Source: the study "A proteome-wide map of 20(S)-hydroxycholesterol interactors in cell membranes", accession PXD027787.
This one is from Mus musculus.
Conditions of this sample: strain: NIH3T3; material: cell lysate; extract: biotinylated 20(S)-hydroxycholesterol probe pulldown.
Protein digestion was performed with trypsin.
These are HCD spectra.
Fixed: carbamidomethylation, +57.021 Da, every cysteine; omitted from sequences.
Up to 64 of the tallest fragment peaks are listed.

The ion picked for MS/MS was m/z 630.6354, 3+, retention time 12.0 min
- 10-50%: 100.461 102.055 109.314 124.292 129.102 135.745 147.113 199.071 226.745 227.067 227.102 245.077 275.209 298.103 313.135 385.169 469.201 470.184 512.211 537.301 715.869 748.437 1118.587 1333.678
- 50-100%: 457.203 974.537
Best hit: EDAGSPSQGSPETMQLKK
P(correct): 0.90
Competing matches: none found
Calculated monoisotopic mass: 1888.8837 Da | Error: +0.4 ppm | Intensity explained: 63% | Bond coverage: 8 of 17 | Stretches of unproven order: E1-D2, A3-S5, S7-Q8, G9-S10, P11-E12, T13-L16
Ion assignments: 102.055: a1; 129.102: y1-H2O; 147.113: y1; 227.067: b2-H2O; 227.102: PE internal; 245.077: b2; 275.209: y2; 298.103: b3-H2O; 457.203: PSQGS internal; 715.869: y13(2+); 748.437: y6; 974.537: y8; 1118.587: y10; 1333.678: y12